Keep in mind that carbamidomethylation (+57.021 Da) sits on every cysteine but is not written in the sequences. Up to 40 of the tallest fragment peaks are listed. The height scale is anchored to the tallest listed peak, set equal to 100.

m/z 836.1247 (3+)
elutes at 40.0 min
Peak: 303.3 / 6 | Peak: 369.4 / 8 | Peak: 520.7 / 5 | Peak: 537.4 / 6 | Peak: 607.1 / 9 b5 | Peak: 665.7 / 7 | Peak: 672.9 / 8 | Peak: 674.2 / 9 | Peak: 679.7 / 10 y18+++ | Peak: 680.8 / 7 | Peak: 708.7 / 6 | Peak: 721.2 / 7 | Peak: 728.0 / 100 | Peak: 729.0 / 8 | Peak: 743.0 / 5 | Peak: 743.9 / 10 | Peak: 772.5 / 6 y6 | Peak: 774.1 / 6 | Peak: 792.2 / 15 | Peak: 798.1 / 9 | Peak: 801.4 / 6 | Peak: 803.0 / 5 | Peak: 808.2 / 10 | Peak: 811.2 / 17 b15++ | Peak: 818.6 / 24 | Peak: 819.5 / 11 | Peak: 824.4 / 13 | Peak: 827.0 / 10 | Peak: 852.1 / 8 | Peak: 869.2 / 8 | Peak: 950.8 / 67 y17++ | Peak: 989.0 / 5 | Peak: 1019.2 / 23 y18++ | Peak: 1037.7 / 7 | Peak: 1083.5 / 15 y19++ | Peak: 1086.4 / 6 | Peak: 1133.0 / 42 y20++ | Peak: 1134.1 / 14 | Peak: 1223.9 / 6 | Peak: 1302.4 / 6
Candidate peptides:
1. IQVEHPVTEMATGIDIVKEQLR 90%
Modifications: none
Chemical formula: C109H184N30O35S
Share of listed intensity explained: 34%
Bond coverage: 6 of 21
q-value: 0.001
Protein match: Biotin carboxylase (C8U37_10971, A0A2T5IKF4)
Species: Trichococcus patagoniensis
Residues whose order the peaks leave open: I1-Q2, P6-D15, V17-R22

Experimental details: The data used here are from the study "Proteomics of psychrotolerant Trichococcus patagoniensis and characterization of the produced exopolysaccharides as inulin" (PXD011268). Biological source: Trichococcus patagoniensis. Sample conditions: strain: DSM 18806T; material: cells; treatment: growth at 0 °C; extract: French press lysate, in-gel tryptic digest; fraction: gel slice c. The peptides result from digestion with trypsin. The instrument was LTQ Orbitrap, and the fragmentation method was CID. Low-resolution MS/MS; allow 0.5 m/z on fragment masses.